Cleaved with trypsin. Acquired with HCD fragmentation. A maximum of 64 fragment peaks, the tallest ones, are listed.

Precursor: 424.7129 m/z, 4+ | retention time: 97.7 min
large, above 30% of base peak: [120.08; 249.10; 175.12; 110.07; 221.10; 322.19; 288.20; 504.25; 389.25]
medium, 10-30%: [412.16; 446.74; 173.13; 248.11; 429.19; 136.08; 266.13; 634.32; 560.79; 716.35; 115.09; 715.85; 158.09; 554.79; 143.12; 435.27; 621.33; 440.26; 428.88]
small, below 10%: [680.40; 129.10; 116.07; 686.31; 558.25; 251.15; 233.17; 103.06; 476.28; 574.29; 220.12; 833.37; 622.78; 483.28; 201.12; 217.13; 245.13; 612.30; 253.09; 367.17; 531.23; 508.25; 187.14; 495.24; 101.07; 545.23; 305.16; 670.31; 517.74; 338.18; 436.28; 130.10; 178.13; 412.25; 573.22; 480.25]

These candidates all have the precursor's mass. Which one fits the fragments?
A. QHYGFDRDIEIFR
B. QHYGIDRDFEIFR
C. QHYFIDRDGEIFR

C, i.e. QHYFIDRDGEIFR. Matching b and y ions: 7 for A, 7 for B and 11 for C.

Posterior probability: 0.99
Peaks accounted for: 101.07 -> a1 | 110.07 -> immonium H | 120.08 -> immonium F | 136.08 -> immonium Y | 158.09 -> y1-NH3 | 175.12 -> y1 | 248.11 -> b2-H2O | 249.10 -> b2-NH3 | 266.13 -> b2 | 305.16 -> y2-NH3 | 322.19 -> y2 | 412.16 -> b3-NH3 | 429.19 -> b3 | 435.27 -> y3 | 446.74 -> y7^2 | 495.24 -> y8-H2O^2 | 504.25 -> y8^2 | 558.25 -> b4-H2O | 560.79 -> y9^2 | 621.33 -> y5 | 634.32 -> y10^2 | 715.85 -> y11^2 | 716.35 -> y11^2 isotope